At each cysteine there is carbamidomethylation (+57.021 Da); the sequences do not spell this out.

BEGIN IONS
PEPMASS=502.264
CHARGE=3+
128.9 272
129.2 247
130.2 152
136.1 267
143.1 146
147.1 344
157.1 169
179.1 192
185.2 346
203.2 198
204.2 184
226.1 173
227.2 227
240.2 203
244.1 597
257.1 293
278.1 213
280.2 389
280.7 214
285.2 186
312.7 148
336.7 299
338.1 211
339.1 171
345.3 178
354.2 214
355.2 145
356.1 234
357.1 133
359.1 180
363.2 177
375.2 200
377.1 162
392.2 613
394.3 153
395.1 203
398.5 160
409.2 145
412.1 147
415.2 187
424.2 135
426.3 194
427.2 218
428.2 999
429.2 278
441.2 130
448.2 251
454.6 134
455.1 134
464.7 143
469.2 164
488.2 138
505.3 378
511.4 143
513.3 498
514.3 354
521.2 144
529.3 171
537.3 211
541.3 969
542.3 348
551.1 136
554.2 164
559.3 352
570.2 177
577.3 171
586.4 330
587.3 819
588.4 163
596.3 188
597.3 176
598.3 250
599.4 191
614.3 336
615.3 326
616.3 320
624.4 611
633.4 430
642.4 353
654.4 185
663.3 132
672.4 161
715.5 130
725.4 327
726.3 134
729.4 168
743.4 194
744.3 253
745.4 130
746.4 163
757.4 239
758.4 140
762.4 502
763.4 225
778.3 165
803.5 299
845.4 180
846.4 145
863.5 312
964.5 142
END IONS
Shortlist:
* SRPSLTTEQINMK (0.99)
PTMs: none | Calculated mass: 1503.7715 Da | Explained intensity: 31% | Protein match: Peptidase C14, caspase catalytic subunit p20 (Tery_2624, Q111K5) | Residues: 207-219 | Protein's organism: Trichodesmium erythraeum | Order taken from the database: S1-R2, P3-S4
Fragment assignments: [(147.1, "y1"), (226.1, "b2-H2O"), (227.2, "b2-NH3"), (244.1, "b2"), (278.1, "y2"), (375.2, "y3-NH3"), (392.2, "y3"), (428.2, "b4"), (429.2, "b4 isotope"), (505.3, "y4"), (541.3, "b5"), (542.3, "b5 isotope"), (614.3, "b11++"), (633.4, "y5"), (642.4, "b6"), (743.4, "b7"), (762.4, "y6"), (763.4, "y6 isotope"), (863.5, "y7"), (964.5, "y8")]

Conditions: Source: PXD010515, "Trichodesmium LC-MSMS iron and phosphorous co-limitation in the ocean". Source organism: Trichodesmium erythraeum IMS101. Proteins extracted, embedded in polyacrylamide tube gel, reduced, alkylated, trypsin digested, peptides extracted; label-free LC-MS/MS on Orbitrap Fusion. Sample conditions: strain: IMS101. enzyme=trypsin. The mass spectrometer used for acquisition was Orbitrap Fusion. Fragment masses are of low resolution, good to about 0.5 m/z.